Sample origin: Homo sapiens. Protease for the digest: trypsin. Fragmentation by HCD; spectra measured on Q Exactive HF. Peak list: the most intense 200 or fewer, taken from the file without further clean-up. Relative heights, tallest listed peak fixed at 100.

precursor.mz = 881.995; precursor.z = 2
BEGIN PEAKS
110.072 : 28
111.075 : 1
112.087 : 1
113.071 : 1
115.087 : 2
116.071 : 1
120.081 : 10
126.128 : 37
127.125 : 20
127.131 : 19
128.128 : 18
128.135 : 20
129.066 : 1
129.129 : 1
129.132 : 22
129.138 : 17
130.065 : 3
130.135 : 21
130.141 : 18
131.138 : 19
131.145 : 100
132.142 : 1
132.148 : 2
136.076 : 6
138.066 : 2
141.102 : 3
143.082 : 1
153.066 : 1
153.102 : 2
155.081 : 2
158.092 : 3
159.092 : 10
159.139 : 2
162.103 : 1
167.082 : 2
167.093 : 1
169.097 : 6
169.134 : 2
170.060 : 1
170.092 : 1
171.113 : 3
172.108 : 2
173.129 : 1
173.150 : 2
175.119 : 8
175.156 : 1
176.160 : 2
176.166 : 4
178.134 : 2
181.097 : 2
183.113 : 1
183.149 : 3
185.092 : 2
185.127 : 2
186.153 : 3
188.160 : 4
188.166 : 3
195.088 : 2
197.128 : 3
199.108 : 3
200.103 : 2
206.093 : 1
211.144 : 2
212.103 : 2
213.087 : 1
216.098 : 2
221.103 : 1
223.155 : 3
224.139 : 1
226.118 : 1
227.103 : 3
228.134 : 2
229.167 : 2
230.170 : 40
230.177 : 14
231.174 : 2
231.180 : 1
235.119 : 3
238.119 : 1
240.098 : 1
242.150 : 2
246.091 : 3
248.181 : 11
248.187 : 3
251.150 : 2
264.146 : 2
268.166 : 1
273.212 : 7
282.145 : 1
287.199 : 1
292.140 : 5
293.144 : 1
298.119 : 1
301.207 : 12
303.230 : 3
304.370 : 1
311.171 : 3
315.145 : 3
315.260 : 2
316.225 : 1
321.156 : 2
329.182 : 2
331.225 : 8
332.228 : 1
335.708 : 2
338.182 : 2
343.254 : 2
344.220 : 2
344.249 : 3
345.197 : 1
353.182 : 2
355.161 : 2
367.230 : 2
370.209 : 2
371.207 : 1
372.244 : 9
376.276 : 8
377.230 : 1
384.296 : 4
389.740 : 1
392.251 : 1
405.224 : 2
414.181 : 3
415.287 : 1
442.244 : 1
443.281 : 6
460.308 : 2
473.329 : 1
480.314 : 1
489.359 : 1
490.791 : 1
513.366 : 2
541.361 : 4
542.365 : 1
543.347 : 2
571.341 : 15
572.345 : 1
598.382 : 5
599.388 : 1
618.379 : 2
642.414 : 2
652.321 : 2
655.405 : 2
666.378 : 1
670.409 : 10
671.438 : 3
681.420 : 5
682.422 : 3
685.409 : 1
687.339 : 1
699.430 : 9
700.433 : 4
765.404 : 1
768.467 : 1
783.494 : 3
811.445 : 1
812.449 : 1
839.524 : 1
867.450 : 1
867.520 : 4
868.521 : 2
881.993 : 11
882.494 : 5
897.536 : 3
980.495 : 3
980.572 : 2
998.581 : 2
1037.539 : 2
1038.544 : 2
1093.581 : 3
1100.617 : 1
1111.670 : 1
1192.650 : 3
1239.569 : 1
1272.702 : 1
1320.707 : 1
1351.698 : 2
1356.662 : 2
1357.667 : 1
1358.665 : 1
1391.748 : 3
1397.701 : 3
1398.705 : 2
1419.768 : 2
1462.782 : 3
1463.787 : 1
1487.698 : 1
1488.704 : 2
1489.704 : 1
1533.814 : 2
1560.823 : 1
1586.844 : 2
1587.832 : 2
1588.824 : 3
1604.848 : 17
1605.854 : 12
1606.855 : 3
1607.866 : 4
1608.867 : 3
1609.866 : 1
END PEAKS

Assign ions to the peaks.
| m/z | ion |
|---|---|
| 112.087 | immonium R-NH3 |
| 126.128 | tag reporter |
| 127.125 | tag reporter |
| 127.131 | tag reporter |
| 128.128 | tag reporter |
| 128.135 | tag reporter |
| 129.129 | tag reporter |
| 129.132 | tag reporter |
| 129.138 | tag reporter |
| 130.135 | tag reporter |
| 130.141 | tag reporter |
| 131.138 | tag reporter |
| 131.145 | tag reporter |
| 132.142 | tag reporter isotope |
| 132.148 | tag reporter isotope |
| 136.076 | immonium Y |
| 158.092 | y1-NH3 |
| 159.092 | immonium W |
| 175.119 | y1 |
| 230.170 | whole tag |
| 231.174 | whole tag isotope |
| 273.212 | a1 |
| 301.207 | b1 |
| 311.171 | LNT-H2O internal |
| 321.156 | y2-NH3 |
| 329.182 | LNT internal |
| 338.182 | y2 |
| 344.249 | a2 |
| 370.209 | AAQV internal |
| 372.244 | b2 |
| 415.287 | a3 |
| 443.281 | b3 |
| 543.347 | a4 |
| 571.341 | b4 |
| 572.345 | b4 isotope |
| 642.414 | a5 |
| 652.321 | y4 |
| 670.409 | b5 |
| 765.404 | y5 |
| 783.494 | b6 |
| 881.993 | prec 2+ |
| 882.494 | prec 2+ isotope |
| 897.536 | b7 |
| 980.495 | y7 |
| 980.572 | b8-H2O |
| 998.581 | b8 |
| 1093.581 | y8 |
| 1111.670 | b9 |
| 1192.650 | y9 |
| 1320.707 | y10 |
| 1391.748 | y11 |
| 1462.782 | y12 |
| 1463.787 | y12 isotope |

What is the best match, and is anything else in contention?
  [+229.1629]-AAAQVLNTLWQYR, almost certain